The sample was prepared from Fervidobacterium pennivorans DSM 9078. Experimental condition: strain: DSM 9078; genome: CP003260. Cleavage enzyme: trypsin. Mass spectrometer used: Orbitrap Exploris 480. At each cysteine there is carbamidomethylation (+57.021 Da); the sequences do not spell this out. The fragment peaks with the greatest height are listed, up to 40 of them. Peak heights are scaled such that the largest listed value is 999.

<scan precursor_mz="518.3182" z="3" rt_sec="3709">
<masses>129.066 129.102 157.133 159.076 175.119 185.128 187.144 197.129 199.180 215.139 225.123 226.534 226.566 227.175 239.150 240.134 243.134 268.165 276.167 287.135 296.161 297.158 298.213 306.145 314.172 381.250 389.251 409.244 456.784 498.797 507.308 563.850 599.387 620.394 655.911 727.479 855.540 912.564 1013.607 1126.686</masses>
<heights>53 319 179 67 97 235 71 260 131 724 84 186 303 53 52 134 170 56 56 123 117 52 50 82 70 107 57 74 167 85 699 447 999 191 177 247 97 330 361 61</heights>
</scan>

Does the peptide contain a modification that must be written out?
No.

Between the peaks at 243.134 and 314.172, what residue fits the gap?
Measured gap 71.038 versus residue mass 71.037: a match to alanine (A).

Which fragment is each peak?
175.119 [y1], 276.167 [y2], 389.251 [y3], 599.387 [y5], 727.479 [y6], 855.540 [y7], 912.564 [y8], 456.784 [y8(2+)], 1013.607 [y9], 507.308 [y9(2+)], 1126.686 [y10], 563.850 [y10(2+)], 620.394 [y11(2+)], 655.911 [y12(2+)], 243.134 [b2], 314.172 [b3], 498.797 [y9-17(2+)], 225.123 [b2-18], 296.161 [b3-18], 409.244 [b4-18], 215.139 [a2], 157.133 [int. LA-28], 159.076 [int. TG], 185.128 [int. LA], 199.180 [int. LI-28], 227.175 [int. LI], 287.135 [int. TGQ], 298.213 [int. LAL]

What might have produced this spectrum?
ELALITGQKPLITR
Estimated probability: 0.99

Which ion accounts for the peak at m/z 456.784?
m/z 456.784 represents y8(2+), namely the last 8 residues (GQKPLITR), charge 2+.

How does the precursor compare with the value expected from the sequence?
Error in ppm: -1.3 (calculated m/z 518.3189).

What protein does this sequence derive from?
Large ribosomal subunit protein uL5 (rplE, H9UD85), residues 60 to 73.

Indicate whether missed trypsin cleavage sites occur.
No.